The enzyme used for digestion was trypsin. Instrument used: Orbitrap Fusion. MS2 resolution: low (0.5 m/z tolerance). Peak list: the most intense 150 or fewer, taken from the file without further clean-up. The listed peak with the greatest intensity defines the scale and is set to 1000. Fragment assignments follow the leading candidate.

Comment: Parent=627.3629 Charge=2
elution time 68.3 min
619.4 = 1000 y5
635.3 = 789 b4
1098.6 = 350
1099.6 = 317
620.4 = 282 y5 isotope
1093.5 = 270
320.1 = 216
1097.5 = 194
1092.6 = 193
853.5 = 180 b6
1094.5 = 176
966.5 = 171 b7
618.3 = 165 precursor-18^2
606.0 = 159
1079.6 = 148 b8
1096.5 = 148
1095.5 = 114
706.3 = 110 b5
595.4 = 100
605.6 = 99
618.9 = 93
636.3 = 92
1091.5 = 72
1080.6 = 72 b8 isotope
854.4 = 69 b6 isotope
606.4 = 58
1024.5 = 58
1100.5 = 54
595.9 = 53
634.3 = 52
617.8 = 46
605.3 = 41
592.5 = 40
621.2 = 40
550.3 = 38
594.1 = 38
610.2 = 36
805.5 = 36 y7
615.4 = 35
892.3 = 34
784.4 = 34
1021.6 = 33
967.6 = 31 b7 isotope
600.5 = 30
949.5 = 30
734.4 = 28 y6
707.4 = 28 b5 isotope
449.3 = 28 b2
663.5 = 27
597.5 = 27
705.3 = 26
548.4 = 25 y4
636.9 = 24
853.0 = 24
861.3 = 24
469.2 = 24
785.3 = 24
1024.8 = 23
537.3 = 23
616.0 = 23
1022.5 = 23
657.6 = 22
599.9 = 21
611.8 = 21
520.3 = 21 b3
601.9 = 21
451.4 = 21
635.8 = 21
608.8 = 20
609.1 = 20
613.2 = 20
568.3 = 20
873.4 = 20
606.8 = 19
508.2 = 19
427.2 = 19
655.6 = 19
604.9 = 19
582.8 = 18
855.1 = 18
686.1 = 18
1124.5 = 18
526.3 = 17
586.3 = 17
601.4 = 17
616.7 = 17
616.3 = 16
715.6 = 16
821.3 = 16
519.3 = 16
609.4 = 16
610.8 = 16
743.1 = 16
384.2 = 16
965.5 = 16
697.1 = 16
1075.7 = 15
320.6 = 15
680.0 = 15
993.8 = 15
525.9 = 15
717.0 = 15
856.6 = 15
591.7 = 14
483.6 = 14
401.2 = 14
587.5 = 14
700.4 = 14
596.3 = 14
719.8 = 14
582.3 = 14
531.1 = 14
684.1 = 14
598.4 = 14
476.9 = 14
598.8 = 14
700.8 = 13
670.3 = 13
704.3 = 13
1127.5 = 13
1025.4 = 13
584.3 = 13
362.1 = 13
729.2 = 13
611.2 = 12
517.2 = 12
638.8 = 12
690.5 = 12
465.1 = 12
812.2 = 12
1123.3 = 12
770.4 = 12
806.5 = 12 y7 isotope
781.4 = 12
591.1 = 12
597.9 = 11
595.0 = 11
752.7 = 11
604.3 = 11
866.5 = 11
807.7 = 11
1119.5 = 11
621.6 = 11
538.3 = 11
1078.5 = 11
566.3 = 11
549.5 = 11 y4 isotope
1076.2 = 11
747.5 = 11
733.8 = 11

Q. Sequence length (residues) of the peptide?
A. Residue count: 9.

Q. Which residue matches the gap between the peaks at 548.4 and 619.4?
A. The spacing of 71.0 matches alanine (A), whose residue mass is 71.0.

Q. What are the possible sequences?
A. [+304.2071]-GSADAFIIR
Est. probability: 99%

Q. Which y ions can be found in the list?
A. y4, y5, y6 and y7.

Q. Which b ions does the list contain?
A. b2, b3, b4, b5, b6, b7 and b8.

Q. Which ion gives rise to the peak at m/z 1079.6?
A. Peak at m/z 1079.6, assigned b8: the first 8 residues (GSADAFII), charge 1+.

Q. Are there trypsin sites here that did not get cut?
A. None.